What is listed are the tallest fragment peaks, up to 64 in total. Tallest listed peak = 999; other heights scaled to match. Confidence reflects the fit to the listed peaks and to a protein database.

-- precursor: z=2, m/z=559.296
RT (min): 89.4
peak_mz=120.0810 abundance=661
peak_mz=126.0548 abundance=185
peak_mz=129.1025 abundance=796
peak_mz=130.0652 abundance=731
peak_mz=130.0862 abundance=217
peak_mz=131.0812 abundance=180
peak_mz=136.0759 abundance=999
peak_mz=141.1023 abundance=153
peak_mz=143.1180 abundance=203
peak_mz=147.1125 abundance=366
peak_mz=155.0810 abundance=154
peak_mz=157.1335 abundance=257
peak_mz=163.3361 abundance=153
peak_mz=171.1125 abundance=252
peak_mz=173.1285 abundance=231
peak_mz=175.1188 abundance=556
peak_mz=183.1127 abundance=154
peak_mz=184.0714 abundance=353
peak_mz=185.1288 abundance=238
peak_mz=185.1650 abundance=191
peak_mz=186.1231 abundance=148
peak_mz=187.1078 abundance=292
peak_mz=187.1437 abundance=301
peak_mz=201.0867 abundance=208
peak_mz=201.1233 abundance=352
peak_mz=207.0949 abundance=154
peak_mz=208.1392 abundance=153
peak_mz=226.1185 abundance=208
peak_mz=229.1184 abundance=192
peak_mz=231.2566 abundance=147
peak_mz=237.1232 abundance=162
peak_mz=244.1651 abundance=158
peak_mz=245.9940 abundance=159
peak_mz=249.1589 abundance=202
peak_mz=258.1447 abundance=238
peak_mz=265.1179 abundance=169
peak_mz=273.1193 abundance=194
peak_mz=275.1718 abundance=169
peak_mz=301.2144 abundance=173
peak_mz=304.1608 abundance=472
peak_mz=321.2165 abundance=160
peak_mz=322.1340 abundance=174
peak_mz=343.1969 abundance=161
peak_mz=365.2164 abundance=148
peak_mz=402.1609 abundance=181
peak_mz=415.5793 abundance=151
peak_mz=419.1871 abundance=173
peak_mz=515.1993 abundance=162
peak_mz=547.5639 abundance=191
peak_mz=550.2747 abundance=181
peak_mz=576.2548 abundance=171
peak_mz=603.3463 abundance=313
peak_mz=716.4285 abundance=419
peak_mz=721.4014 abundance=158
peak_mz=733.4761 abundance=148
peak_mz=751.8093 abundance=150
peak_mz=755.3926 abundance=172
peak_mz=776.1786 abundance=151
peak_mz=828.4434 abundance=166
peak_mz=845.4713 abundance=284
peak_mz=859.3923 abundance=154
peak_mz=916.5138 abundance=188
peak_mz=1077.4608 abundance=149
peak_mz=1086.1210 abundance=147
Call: [Carbamyl]-SAAELSQIGAK (prob. 0.90)
Share of listed intensity explained: 27%; Cleavages seen: 6 of 10; Measured neutral mass: 1116.577 Da
Fragment ions: 129.1025 y1-H2O, 130.0862 y1-NH3, 147.1125 y1, 184.0714 b2-H2O, 201.1233 y2-NH3, 258.1447 y3-NH3, 273.1193 b3, 275.1718 y3, 402.1609 b4, 603.3463 y6, 716.4285 y7, 828.4434 y8-NH3, 845.4713 y8, 916.5138 y9

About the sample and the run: Sample conditions: organism: human gut microbiota; material: fecal microbes (stool). Proteolysis: trypsin. Measured on Orbitrap Fusion (HCD).